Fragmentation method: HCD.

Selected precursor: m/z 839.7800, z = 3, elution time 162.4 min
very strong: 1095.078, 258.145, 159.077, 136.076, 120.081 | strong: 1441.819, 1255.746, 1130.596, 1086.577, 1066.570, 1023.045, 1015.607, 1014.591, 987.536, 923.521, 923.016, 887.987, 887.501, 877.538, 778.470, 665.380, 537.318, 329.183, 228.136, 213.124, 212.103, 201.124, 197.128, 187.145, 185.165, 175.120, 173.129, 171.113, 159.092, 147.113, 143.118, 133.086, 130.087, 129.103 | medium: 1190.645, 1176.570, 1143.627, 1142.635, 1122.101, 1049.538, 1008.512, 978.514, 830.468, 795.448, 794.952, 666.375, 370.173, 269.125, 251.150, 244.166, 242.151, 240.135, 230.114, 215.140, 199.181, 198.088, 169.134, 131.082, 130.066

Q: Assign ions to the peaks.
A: 258.145 [b3], 120.081 [immonium F], 1095.078 [y22^2+], 159.077 [b2], 129.103 [y1-H2O], 923.521 [y18^2+ isotope], 665.380 [y7], 1014.591 [y10], 1130.596 [y23^2+], 987.536 [y19^2+], 147.113 [y1], 887.501 [y17^2+], 537.318 [y5], 1023.045 [y20^2+], 923.016 [y18^2+], 778.470 [y8], 171.113 [internal AV], 1255.746 [y12], 1066.570 [y21^2+], 228.136 [internal VAG], 130.087 [y1-NH3], 329.183 [b4], 877.538 [y9], 1086.577 [y22-NH3^2+], 143.118 [internal AV-CO], 1441.819 [y14], 242.151 [internal LQ], 795.448 [y15^2+ isotope], 131.082 [a2], 794.952 [y15^2+], 830.468 [y16^2+], 1142.635 [y11], 978.514 [y19-H2O^2+], 240.135 [b3-H2O], 1122.101 [y23-NH3^2+]

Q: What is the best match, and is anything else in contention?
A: SAVAGSAEANAFSVLQHVLGAGPHVK
Estimated probability: 99%

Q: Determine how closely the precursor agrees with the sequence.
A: The m/z should be 839.7785 in theory, so the error is +1.8 ppm.

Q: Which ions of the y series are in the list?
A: y1, y5, y7, y8, y9, y10, y11, y12, y14, y15, y16, y17, y18, y19, y20, y21, y22 and y23.

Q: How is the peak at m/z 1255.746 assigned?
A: The peak at m/z 1255.746 is y12: the last 12 residues (LQHVLGAGPHVK), charge 1+.

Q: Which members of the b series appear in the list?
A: b2, b3 and b4.